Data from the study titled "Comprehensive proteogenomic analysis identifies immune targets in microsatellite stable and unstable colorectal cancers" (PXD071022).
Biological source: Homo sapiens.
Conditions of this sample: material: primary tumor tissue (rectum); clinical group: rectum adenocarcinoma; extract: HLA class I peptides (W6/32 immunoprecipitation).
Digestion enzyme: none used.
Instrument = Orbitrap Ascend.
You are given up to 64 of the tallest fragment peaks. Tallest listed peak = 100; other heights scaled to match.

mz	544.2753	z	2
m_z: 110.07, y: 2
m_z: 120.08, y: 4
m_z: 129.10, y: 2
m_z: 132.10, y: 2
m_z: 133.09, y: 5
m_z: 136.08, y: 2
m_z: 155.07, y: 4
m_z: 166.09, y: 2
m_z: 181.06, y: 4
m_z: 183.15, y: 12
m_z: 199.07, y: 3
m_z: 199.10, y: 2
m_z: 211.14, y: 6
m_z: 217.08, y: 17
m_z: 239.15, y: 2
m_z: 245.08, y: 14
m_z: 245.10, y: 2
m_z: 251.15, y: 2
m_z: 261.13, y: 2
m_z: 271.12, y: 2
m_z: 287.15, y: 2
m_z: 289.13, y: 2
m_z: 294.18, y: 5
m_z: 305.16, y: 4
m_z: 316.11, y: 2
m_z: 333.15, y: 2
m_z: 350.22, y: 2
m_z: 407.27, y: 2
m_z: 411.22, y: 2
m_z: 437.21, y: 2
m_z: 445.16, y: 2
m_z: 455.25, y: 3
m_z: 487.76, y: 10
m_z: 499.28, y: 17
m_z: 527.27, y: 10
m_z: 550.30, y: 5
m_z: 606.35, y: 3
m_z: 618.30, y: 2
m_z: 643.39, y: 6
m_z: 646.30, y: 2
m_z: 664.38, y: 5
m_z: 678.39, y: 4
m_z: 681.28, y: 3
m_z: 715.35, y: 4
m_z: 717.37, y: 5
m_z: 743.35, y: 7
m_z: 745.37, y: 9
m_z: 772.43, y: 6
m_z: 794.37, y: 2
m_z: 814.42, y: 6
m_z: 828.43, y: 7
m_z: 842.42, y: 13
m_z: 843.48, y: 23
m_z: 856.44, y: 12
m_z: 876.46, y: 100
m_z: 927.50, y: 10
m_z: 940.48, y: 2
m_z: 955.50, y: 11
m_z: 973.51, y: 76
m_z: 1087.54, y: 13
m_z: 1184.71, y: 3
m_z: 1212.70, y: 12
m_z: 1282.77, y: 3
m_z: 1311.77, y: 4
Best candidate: DEAEVHLKF
Confidence: 99%
PTMs: none; Elemental formula: C49H74N12O16; Calculated mass: 1086.5346 Da; Share of listed intensity explained: 20%; Cleavages seen: 6 of 8; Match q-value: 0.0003; From protein: Growth arrest-specific protein 7 (GAS7, O60861); Neutral mass: 1086.536 Da; Residues whose order the peaks leave open: D1-E2, V5-H6
Marked peaks:
110.07 imm. H
120.08 imm. F
166.09 y1
217.08 a2
245.08 b2
294.18 y2
316.11 b3
407.27 y3
445.16 b4
643.39 y5
681.28 b6
772.43 y6
794.37 b7
843.48 y7
1087.54 parent
Looks chimeric with: LPPDRNYVL, 2+, precursor 543.80. Ions: y1 132.10, b2 211.14, y5 664.38, b7 856.44, y7 876.46, b8 955.50, y8 973.51